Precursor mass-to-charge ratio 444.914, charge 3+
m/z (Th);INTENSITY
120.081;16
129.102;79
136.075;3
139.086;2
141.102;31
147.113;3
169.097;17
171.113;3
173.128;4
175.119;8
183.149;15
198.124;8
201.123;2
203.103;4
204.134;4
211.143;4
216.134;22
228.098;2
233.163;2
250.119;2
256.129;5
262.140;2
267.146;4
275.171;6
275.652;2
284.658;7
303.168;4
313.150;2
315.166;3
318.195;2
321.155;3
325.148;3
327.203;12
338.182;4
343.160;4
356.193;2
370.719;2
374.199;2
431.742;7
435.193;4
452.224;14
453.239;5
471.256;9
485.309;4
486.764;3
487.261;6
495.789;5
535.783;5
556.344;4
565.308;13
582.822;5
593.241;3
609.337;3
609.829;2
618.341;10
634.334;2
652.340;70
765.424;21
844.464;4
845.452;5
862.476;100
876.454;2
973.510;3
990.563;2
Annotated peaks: y1 175.119, y2 338.182, y3 452.224, y4 565.308, y5 652.340, y6 765.424, y7 862.476, y7²⁺ 431.742, y8 990.563, y8²⁺ 495.789, y10²⁺ 582.822, y11²⁺ 618.341, b2 169.097, b3 256.129, b4 343.160, b5 471.256, b6²⁺ 284.658, y2-NH3 321.155, y3-NH3 435.193, y5-H2O 634.334, y7-H2O 844.464, y7-NH3 845.452, y11-H2O²⁺ 609.337, y11-NH3²⁺ 609.829, b4-H2O 325.148, b6-H2O²⁺ 275.652, a2 141.102, a4 315.166, internal-IS-CO 173.128, internal-PI-CO 183.149, internal-SK-H2O 198.124, internal-IS 201.123, internal-PI 211.143, internal-SK 216.134, internal-SSK 303.168, imm(Y) 136.075
Leading candidate: PASSKPISINYR
Conf.: 99%
PTMs: none | Formula: C59H97N17O18 | Calculated monoisotopic mass: 1331.7197 Da | Bond coverage: 11 of 11 | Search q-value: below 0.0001 | Source protein: Fibronectin (FN1, P02751) | Species: Homo sapiens | Residues the ladder does not order: none

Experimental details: The origin of the sample is Homo sapiens. The sample: material: L-PRF conditioned medium; extract: conditioned medium, 3 kDa ultrafiltration. Digest: trypsin. The measurements used LTQ Orbitrap Elite as the mass spectrometer and HCD for fragmentation.